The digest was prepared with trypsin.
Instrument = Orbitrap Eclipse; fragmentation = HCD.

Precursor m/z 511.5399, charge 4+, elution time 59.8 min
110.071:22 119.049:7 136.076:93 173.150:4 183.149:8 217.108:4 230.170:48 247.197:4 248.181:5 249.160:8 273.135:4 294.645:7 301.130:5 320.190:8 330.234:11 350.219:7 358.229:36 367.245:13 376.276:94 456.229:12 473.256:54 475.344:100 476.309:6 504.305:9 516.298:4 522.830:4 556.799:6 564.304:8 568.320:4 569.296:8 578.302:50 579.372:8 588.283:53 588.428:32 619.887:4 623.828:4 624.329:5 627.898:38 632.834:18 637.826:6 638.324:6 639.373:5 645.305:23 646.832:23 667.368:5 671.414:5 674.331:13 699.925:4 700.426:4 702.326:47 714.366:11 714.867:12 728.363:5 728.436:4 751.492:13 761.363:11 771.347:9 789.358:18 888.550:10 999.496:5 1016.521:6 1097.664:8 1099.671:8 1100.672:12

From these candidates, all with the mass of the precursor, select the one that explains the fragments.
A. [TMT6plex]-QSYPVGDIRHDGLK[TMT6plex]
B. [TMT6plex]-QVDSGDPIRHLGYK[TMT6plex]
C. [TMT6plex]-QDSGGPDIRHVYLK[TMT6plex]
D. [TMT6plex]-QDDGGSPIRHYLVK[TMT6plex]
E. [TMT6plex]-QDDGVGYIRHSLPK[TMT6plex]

Pick D, [TMT6plex]-QDDGGSPIRHYLVK[TMT6plex]. Matched b and y ions per candidate: 2 for A, 2 for B, 11 for C, 21 for D and 7 for E.

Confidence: 0.99
Peaks accounted for:
376.276  y1
475.344  y2
588.428  y3
751.492  y4
888.550  y5
522.830  y6^2
579.372  y7^2
627.898  y8^2
671.414  y9^2
699.925  y10^2
728.436  y11^2
358.229  b1
473.256  b2
588.283  b3
645.305  b4
702.326  b5
789.358  b6
999.496  b8
578.302  b9^2
646.832  b10^2
728.363  b11^2
456.229  b2-NH3
771.347  b6-H2O
569.296  b9-H2O^2
637.826  b10-H2O^2
638.324  b10-NH3^2
330.234  a1
674.331  a5
761.363  a6
273.135  internal-HY-CO
301.130  internal-HY
367.245  internal-PIR
504.305  internal-PIRH
667.368  internal-PIRHY
110.071  imm H
136.076  imm Y
230.170  tag ion
700.426  y10^2 M+1